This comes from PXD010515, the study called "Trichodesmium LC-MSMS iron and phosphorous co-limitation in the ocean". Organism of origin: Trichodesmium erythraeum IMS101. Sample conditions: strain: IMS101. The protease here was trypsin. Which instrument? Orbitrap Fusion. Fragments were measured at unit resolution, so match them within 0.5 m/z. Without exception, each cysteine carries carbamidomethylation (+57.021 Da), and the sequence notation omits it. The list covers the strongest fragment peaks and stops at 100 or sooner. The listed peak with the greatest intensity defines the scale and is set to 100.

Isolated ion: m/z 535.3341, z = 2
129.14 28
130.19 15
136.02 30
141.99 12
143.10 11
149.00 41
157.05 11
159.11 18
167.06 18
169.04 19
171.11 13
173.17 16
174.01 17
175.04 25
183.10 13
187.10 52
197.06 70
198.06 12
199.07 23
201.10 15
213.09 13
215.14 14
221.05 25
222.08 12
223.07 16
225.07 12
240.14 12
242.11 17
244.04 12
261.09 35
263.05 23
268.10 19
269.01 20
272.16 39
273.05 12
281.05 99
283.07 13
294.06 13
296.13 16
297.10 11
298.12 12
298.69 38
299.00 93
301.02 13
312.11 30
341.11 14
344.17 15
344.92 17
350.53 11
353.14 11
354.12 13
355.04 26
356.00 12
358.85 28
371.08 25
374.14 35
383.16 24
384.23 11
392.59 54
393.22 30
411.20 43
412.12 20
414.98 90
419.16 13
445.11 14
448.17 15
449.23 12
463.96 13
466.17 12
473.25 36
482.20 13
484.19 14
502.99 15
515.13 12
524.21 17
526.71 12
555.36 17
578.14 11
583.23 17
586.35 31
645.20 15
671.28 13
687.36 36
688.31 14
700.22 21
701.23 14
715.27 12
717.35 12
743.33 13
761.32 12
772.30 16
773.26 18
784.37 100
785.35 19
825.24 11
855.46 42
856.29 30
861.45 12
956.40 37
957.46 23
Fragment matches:
261.09: y3
374.14: y4
473.25: y5
586.35: y6
687.36: y7
784.37: y8
392.59: y8^2
855.46: y9
956.40: y10
215.14: b2
383.16: b4
484.19: b5
244.04: y3-17
197.06: b2-18
268.10: b3-18
466.17: b5-18
187.10: a2
688.31: y7+i
785.35: y8+i
957.46: y10+i
Ranked matches:
#1 ITAPTLVIGGK	firm, 99%
Precursor mass error: -0.6 ppm
Share of listed intensity explained: 29%
Bond coverage: 8 of 10
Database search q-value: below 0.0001
Organism: Trichodesmium erythraeum
Precursor neutral mass: 1068.654 Da
Order not shown by the fragments: G9-K11